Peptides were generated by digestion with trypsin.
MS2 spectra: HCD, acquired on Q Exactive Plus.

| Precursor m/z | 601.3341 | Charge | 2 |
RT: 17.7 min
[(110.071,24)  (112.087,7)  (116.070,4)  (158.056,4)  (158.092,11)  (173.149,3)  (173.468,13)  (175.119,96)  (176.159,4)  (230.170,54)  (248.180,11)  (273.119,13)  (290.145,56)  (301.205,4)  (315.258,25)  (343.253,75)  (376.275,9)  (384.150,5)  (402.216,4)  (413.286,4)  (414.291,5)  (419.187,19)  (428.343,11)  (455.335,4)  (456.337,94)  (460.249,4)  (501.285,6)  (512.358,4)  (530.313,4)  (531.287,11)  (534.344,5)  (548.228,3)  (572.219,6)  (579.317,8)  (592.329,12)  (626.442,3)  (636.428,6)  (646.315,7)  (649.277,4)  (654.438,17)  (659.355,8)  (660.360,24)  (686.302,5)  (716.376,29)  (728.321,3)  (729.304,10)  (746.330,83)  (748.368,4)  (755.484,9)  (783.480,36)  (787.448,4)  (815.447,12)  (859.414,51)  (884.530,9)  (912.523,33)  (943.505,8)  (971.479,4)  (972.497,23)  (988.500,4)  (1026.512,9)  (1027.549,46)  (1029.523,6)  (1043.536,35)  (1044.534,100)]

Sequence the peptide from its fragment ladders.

Precursor: m/z 601.3341; charge: 2+; neutral mass: 1200.654 Da.

We read the y series from the C-terminus, starting from water plus a proton (19.018):
y1 175.119: +156.101 = R
y2 290.145: +115.026 = D
y3 419.187: +129.042 = E
y4 548.228: +129.041 = E
y5 649.277: +101.049 = T
y6 746.330: +97.053 = P
y7 859.414: +113.084 = L/I
From the end of the y ladder to the whole peptide (MH+): 342.25 = L/I with the terminal +229.16

The b series goes from the N-terminus, and its starting value is a proton (1.007):
b1 343.253: +342.246 = L/I with the terminal +229.16
b2 456.337: +113.084 = L/I
b4 654.438: +198.101 = possibly P + T
b5 783.480: +129.042 = E
b6 912.523: +129.043 = E
b7 1027.549: +115.026 = D
Delta mass, final b ion to full peptide (MH+ minus water): 156.10 = R

The peptide that matches is [TMT6plex]-LLPTEEDR, with a calculated mass of 1200.655 Da. The masses do not tell L from I, so that choice is not read from the ladders.

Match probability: 99%
Annotation: y1+ = 175.119, y2+ = 290.145, y3+ = 419.187, y4+ = 548.228, y5+ = 649.277, y6+ = 746.330, y7+ = 859.414, b1+ = 343.253, b2+ = 456.337, b4+ = 654.438, b5+ = 783.480, b6+ = 912.523, b7+ = 1027.549, y1-NH3+ = 158.092, y2-NH3+ = 273.119, y6-H2O+ = 728.321, y6-NH3+ = 729.304, b4-H2O+ = 636.428, a1+ = 315.258, a2+ = 428.343, a4+ = 626.442, a5+ = 755.484, a6+ = 884.530, p-H2O++ = 592.329, PTEED internal = 572.219, immonium R-NH3 = 112.087, intact tag = 230.170